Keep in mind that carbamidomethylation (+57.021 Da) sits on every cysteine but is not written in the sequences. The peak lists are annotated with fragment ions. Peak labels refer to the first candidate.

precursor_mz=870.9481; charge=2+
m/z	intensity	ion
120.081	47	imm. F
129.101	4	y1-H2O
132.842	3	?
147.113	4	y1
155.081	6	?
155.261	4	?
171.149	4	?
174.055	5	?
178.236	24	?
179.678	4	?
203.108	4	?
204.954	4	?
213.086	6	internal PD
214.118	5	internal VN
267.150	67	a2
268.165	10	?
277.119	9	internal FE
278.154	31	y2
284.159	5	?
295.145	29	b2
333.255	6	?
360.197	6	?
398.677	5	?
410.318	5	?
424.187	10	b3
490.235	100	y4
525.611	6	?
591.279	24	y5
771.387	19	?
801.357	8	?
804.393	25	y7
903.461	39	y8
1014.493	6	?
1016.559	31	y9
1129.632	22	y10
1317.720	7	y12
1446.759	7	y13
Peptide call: FFESTLLVNVTPDMK [0.99]
PTMs: none; Calculated mass: 1739.8804 Da; Error: +0.7 ppm; Source protein: Succinate-semialdehyde dehydrogenase, mitochondrial (LOC113497954, A0A7E5VZ48); Position in protein: 388-402; Organism: Trichoplusia ni

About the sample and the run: The study's record names Spodoptera frugiperda and Trichoplusia ni. Experimental condition: strain: High Five; material: cells; extract: tryptic peptides, high pH reversed-phase prefractionated; method: MaxQuant Andromeda peak list, HCD FTMS. The sample was digested using trypsin. Multiply charged fragments may be listed at their singly charged m/z, since the data were charge-deconvoluted.